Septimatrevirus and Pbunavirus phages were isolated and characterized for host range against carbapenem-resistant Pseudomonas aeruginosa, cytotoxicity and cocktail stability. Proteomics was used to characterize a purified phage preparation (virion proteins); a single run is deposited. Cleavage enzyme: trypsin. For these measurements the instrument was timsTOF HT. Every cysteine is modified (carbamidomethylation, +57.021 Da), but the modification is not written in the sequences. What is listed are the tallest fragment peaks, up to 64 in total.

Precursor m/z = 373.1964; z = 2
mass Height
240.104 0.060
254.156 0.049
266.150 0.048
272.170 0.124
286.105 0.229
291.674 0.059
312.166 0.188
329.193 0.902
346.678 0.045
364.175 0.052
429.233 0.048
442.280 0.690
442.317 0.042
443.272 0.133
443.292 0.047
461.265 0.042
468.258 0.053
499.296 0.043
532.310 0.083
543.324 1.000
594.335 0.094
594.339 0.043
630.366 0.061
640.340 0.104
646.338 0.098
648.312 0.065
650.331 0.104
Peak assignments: 272.170 y2+ +PR; 329.193 y3+ +G; 442.280 y4+ +L; 543.324 y5+ +T; 630.366 y6+ +S; 312.166 y3-NH3+; 286.105 b3-H2O+
ID: DSTLGPR - firm
Calculated mass: 744.3766 Da
Measured neutral mass: 744.378 Da